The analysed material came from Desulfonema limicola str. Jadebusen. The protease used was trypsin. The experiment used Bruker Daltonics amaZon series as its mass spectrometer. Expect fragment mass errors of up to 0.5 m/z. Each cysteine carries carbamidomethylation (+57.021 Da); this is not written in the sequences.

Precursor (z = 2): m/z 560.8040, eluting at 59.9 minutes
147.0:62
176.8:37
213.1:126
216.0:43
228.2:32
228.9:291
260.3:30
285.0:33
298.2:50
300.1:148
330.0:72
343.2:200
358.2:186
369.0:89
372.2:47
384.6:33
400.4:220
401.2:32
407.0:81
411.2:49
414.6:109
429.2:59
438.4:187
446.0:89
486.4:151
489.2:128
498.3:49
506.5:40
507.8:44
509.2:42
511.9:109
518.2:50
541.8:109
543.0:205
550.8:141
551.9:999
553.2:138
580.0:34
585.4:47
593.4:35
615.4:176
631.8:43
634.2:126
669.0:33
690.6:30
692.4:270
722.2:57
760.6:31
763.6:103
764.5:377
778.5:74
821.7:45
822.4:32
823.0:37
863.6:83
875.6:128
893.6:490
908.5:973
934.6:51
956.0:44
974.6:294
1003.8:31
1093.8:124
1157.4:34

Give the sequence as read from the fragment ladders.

In neutral form, the 2+ precursor at m/z 560.8040 has a mass of 1119.593 Da.

The y ions, taken from the C-terminus, build up from water plus a proton (19.018):
y1 147.0: +128.0 = K/Q
y3 343.2: +196.2 = a mass that would fit P + V
y4 506.5: +163.3 = Y
y ion 692.4: +185.9 = a mass that would fit W, or A + D, or E + G, or S + V
y ion 908.5: +216.1 = a mass that would fit D + T, or E + S
From the end of the y ladder to the whole peptide (MH+): 212.1 = a mass that would fit D + P, or L/I + V

b ions read from the N-terminal end; the starting point is a proton (1.007):
b2 213.1: +212.1 = a mass that would fit D + P, or L/I + V
b3 300.1: +87.0 = S
b4 429.2: +129.1 = E
b5 486.4: +57.2 = G
b6 615.4: +129.0 = E
b7 778.5: +163.1 = Y
b8 875.6: +97.1 = P
b9 974.6: +99.0 = V
Going from the last b ion to the whole peptide (MH+ minus water): 128.0 = K/Q

From these steps alone: <gap 212.1>SEGEYPV(K/Q).

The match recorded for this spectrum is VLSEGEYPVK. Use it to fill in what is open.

Gap 212.1 -> VL (212.152)
Its calculated mass is 1119.581 Da, and the precursor gives 1119.593.

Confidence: 99%
What each peak is:
147.0,y1
213.1,b2
228.2,y2-H2O
300.1,b3
343.2,y3
429.2,b4
446.0,y8-H2O 2+
486.4,b5
489.2,y4-NH3
506.5,y4
551.9,precursor-H2O 2+
615.4,b6
692.4,y6
778.5,b7
875.6,b8
908.5,y8
974.6,b9